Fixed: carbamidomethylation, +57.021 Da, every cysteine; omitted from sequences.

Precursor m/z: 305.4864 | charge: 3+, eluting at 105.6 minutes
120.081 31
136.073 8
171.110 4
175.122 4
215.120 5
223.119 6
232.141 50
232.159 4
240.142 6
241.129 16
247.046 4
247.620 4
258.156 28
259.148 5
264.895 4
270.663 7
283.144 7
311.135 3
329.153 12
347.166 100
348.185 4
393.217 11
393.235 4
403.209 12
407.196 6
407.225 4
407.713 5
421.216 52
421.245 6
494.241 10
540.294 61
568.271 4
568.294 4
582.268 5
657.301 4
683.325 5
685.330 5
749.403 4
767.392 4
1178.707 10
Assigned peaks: y2 +GR (232.141); y3 +D (347.166); y4 +F (494.241); y4^2 (247.620); y5 +Y (657.301); y5^2 (329.153); y6^2 +R (407.196); b2 +TR (258.156); b3 +Y (421.216); b4 +F (568.294); b5 +D (683.325); b2-H2O (240.142); b2-NH3 (241.129); b3-H2O (403.209); a3 (393.217); a4 (540.294); int RYFD (582.268); imm. F (120.081); imm. Y (136.073)
Sequences that fit: {"TRYFDGR": "high, 98%"}
Chemical formula: C40H59N13O12
Theoretical neutral mass: 913.4406 Da
Intensity explained: 80%
Cleavages seen: 5 of 6
Species: Helicobacter pylori

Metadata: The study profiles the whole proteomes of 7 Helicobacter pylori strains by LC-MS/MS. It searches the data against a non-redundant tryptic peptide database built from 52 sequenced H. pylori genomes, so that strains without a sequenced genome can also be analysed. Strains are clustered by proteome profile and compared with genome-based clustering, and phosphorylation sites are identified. Peptides were produced with trypsin as the protease.